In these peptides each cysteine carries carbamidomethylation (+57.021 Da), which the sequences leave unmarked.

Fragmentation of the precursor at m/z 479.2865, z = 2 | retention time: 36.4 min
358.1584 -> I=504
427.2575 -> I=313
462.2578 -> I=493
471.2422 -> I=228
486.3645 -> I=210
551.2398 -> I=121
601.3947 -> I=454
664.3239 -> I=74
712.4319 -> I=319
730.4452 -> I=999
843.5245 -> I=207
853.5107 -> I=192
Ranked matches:
1. NLEDLIIK | 0.99
Mass error: +4.4 ppm
Intensity explained: 71%
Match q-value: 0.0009
Measured neutral mass: 956.558 Da
Peak identities:
ion	m/z
internal-LED	358.1584
internal-LEDL	471.2422
y4+	486.3645
y5+	601.3947
y6-H2O+	712.4319
y6+	730.4452
y7+	843.5245

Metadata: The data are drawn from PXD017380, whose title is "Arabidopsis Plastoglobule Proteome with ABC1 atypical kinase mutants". Sample species: Arabidopsis thaliana. Recorded for this sample: strain: Col-0; time: 2.5 weeks growth; medium: soil, 16 hour photoperiod. The digestion used trypsin. The spectra were recorded on Q Exactive.